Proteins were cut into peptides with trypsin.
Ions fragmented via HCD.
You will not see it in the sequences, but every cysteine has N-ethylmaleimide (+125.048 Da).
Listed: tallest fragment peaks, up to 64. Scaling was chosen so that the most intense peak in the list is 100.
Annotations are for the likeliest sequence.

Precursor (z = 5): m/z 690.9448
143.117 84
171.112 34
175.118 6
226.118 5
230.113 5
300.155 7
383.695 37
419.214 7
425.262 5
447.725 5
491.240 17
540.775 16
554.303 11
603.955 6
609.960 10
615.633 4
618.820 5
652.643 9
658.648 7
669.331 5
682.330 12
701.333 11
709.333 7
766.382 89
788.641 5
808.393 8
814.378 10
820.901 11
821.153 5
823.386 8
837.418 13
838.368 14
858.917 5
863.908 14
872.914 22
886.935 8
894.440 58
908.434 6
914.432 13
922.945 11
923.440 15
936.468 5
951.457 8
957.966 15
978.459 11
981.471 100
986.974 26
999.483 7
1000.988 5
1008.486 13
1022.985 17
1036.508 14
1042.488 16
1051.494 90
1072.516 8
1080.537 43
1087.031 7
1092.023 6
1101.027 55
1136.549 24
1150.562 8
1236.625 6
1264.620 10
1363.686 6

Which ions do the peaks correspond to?
y1 at 175.118 | y3 at 425.262 | y4 at 554.303 | y5 at 669.331 | y6 at 766.382 | y6 2+ at 383.695 | y7 at 837.418 | y7 2+ at 419.214 | y8 at 894.440 | y8 2+ at 447.725 | y9 at 981.471 | y9 2+ at 491.240 | y10 at 1080.537 | y10 2+ at 540.775 | y12 at 1236.625 | y12 2+ at 618.820 | b2 at 171.112 | b3 at 300.155 | b17 2+ at 872.914 | b18 2+ at 908.434 | b19 2+ at 957.966 | b21 2+ at 1072.516 | b23 2+ at 1136.549 | b17-H2O 2+ at 863.908 | b20-H2O 2+ at 999.483 | a2 at 143.117 | GAP internal at 226.118 | TQ internal at 230.113

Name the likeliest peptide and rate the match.
AVEAEGQSHVPAERPEGAVTQAGVVSGAPDELHR (confidence 0.98)